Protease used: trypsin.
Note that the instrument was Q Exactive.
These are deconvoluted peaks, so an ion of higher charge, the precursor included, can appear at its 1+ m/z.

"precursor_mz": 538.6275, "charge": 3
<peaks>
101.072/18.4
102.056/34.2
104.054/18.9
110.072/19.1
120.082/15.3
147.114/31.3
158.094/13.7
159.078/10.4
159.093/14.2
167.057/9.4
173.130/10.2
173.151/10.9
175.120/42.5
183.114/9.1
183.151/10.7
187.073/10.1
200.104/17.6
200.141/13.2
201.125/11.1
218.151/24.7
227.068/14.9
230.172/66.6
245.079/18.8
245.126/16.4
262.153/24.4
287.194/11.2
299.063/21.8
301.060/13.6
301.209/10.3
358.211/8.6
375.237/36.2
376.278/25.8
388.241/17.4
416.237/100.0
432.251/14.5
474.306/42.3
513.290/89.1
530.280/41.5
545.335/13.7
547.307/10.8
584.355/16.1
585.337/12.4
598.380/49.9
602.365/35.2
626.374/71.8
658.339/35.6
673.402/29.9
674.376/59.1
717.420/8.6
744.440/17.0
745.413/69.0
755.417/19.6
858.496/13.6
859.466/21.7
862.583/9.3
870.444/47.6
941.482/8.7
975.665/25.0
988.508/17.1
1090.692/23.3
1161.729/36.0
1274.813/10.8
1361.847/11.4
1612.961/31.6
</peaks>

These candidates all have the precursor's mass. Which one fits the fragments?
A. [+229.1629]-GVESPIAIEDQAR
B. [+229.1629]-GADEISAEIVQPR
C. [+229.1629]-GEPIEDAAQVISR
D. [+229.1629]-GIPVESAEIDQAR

C, i.e. [+229.1629]-GEPIEDAAQVISR. Totals of matched b and y ions: 3 for A, 2 for B, 16 for C and 3 for D.

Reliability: 0.99
Peak labels: y1 at 175.120 | y2 at 262.153 | y3 at 375.237 | y4 at 474.306 | y5 at 602.365 | y6 at 673.402 | y7 at 744.440 | y8 at 859.466 | y9 at 988.508 | b1 at 287.194 | b2 at 416.237 | b3 at 513.290 | b4 at 626.374 | b5 at 755.417 | b6 at 870.444 | b7 at 941.482 | y1-NH3 at 158.094 | y2-NH3 at 245.126 | y3-NH3 at 358.211 | y5-H2O at 584.355 | y5-NH3 at 585.337 | a2 at 388.241 | a4 at 598.380 | internal DA-CO at 159.078 | internal IS-CO at 173.130 | internal IS-H2O at 183.114 | internal DA at 187.073 | internal AQ at 200.104 | internal IS at 201.125 | internal ED-H2O at 227.068 | internal ED at 245.079 | Imm-Q at 101.072 | Imm-E at 102.056 | intact tag at 230.172